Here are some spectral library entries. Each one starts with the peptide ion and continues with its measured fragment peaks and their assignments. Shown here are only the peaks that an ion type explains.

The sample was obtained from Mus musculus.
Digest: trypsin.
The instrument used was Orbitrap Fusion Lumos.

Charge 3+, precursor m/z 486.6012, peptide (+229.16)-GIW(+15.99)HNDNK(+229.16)
110.071, 706 immonium H; 230.077, 26 internal-ND; 230.170, 420 intact tag;
252.109, 54 internal-HN; 287.192, 159 b1; 361.203, 103 b4-H2O^2;
367.136, 29 internal-HND; 370.208, 191 b4^2; 372.281, 266 a2;
376.276, 207 y1; 400.276, 579 b2; 418.224, 26 b5-H2O^2;
420.214, 58 y5-NH3^2; 427.229, 106 b5^2; 428.727, 90 y5^2;
473.292, 53 y2-NH3; 476.231, 37 b6-NH3^2; 480.597, 64 prec-H2O^3;
480.926, 174 prec-NH3^3; 484.743, 115 b6^2; 490.319, 468 y2;
574.355, 126 a3; 584.339, 38 b3-H2O; 587.334, 29 y3-H2O;
588.319, 24 y3-NH3; 602.350, 999 b3; 605.345, 356 y3;
701.378, 28 y4-H2O; 702.362, 160 y4-NH3; 711.414, 61 a4;
719.389, 491 y4; 739.409, 72 b4; 839.420, 34 y5-NH3;
856.446, 59 y5
Match confidence: 90%